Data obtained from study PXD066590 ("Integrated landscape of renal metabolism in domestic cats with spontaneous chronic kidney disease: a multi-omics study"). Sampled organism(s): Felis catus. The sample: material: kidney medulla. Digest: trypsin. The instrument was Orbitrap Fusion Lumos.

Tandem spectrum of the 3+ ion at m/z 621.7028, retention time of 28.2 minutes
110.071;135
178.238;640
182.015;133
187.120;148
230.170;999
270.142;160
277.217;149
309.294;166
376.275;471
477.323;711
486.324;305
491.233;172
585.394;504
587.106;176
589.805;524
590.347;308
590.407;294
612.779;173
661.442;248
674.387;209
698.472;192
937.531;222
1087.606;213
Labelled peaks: [(376.275, "y1 +K[TMT6plex]"), (477.323, "y2 +T"), (590.407, "y3 +L"), (661.442, "y4 +A"), (486.324, "b2 +K[TMT6plex]Q"), (585.394, "b3 +V"), (698.472, "b4 +L"), (230.170, "intact tag")]
Sequence: K[TMT6plex]QVLSSENSALTK[TMT6plex]
Certainty: 90%
Other contenders: [TMT6plex]-KQVLSSENSALTK[TMT6plex] [5%]
Localization is not certain.
Modifications: a TMT 6/10/11-plex tag on K1 and a TMT 6/10/11-plex tag on K13
Precursor mass error: -0.7 ppm
Cleavages seen: 7 of 12
Source protein: Complement C3 (C3, A0ABI8ASK7)
Taxon: Felis catus
Order taken from the database: K1-Q2, S5-S9